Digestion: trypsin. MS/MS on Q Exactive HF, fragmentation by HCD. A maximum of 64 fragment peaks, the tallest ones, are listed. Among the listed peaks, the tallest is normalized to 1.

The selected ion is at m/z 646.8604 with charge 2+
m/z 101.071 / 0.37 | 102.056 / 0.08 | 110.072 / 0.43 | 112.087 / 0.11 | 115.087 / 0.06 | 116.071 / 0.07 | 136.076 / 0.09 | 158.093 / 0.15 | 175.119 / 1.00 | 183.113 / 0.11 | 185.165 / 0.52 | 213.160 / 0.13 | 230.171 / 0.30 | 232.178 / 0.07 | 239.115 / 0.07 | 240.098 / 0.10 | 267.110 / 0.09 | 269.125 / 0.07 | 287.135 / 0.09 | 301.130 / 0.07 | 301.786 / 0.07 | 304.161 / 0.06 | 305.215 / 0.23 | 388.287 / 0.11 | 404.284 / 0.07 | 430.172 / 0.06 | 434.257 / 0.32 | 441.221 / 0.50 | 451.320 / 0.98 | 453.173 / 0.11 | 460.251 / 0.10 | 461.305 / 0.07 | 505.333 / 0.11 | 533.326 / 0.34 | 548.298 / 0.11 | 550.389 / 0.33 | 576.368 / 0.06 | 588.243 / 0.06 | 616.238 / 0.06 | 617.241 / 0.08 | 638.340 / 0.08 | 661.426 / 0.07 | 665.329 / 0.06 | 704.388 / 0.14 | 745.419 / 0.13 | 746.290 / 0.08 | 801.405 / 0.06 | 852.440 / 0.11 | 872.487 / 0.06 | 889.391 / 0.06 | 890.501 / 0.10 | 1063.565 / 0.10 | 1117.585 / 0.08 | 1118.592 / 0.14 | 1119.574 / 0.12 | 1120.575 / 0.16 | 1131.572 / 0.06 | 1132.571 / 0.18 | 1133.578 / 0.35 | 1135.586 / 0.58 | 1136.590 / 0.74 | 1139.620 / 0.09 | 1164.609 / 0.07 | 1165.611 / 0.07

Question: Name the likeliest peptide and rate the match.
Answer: [TMTpro]-NEVGVSVER
Assignment confidence: 0.98
Other candidates: nothing close

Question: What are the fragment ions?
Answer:
175.119,y1
304.161,y2
745.419,y7
548.298,b2
704.388,b4
1118.592,b8
158.093,y1-NH3
287.135,y2-NH3
872.487,b6-H2O
638.340,precursor-NH3²⁺
102.056,immonium E
112.087,immonium R-NH3
305.215,intact tag

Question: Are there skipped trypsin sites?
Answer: Missed cleavages: none.

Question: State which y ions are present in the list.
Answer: y1, y2 and y7.